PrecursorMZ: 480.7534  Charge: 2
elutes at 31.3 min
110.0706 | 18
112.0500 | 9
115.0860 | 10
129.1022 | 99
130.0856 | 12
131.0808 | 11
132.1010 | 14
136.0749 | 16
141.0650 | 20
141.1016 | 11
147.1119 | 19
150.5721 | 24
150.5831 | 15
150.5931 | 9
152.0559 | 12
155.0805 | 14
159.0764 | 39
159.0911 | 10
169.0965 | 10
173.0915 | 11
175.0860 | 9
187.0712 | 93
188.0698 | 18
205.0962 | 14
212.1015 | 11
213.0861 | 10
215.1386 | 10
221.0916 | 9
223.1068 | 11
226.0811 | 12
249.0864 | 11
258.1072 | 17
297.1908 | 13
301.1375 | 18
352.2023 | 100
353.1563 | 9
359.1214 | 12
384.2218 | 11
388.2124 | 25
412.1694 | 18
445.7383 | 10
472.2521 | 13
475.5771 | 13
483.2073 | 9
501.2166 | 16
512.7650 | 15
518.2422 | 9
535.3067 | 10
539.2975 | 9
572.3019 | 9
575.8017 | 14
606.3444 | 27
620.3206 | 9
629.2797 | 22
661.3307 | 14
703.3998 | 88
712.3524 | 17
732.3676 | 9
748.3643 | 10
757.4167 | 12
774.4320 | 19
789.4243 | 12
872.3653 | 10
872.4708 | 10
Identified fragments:
132.1010 y1 +L
535.3067 y5
606.3444 y6 +A
703.3998 y7 +P
352.2023 y7²⁺
774.4320 y8 +A
187.0712 b2 +GE
258.1072 b3 +A
215.1386 y2-H2O
757.4167 y8-NH3
159.0764 a2
297.1908 int. PAK
384.2218 int. PAKS
572.3019 int. PAKSST
Top hit: GEAPAKSSTL (0.99)
PTMs: none
Calculated monoisotopic mass: 959.4924 Da
Error: -0.1 ppm
Intensity explained: 39%
Backbone bonds with an ion: 5 of 9
Measured neutral mass: 959.492 Da
Residues whose order the peaks leave open: G1-E2, K6-T9

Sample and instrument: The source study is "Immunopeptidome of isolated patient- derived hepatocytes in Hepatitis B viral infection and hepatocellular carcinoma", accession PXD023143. The sample derives from Homo sapiens. HLA-I immunoprecipitation from isolated hepatocytes; peptides eluted with 0.15% TFA, 10 kDa filtered, C18/HLB desalted; nanoLC (50 cm C18, 2 h gradient) on Orbitrap Fusion Lumos, positive mode, DDA with HCD fragmentation. Sample conditions: extract: HLA-I bound peptides (immunoprecipitation). Was there a digestion step? No, the peptides were measured without protease treatment. Instrument and fragmentation method: Orbitrap Fusion Lumos, HCD.